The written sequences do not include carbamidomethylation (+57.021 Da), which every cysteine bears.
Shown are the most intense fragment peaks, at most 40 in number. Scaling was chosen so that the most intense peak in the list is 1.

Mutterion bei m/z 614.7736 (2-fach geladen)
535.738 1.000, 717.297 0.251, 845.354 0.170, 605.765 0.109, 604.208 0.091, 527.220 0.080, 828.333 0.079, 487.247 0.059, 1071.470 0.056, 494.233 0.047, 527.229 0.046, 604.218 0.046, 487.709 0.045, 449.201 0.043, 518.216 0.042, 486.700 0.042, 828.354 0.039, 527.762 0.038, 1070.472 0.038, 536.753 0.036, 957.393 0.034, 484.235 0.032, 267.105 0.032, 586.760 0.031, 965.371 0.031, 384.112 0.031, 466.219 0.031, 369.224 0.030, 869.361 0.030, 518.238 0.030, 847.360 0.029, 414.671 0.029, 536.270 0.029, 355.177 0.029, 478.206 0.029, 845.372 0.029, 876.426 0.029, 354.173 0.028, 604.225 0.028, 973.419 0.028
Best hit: GTPQQIDY(ph)AR
Chance of being right: 99%
Formula: C49H78N15O20P
Theoretical neutral mass: 1227.5285 Da
Precursor error: +3.4 ppm
Explained intensity: 67%
Cleavages seen: 5 of 9
From protein: Far upstream element-binding protein 1 (FUBP1, Q96AE4)
Protein's organism: Homo sapiens
Residues whose order the peaks leave open: G1-T2, D7-R10
Fragment matches:
  414.671 y6-NH3^2+
  478.206 y7-H2O^2+
  494.233 b5-H2O
  527.220 y8-NH3^2+
  535.738 y8^2+
  604.208 y4
  605.765 prec-H2O^2+
  717.297 y5
  828.333 y6-NH3
  845.354 y6
  965.371 b8-H2O
  973.419 y7
  1070.472 y8

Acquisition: The sample was taken from Homo sapiens. The sample was digested using trypsin.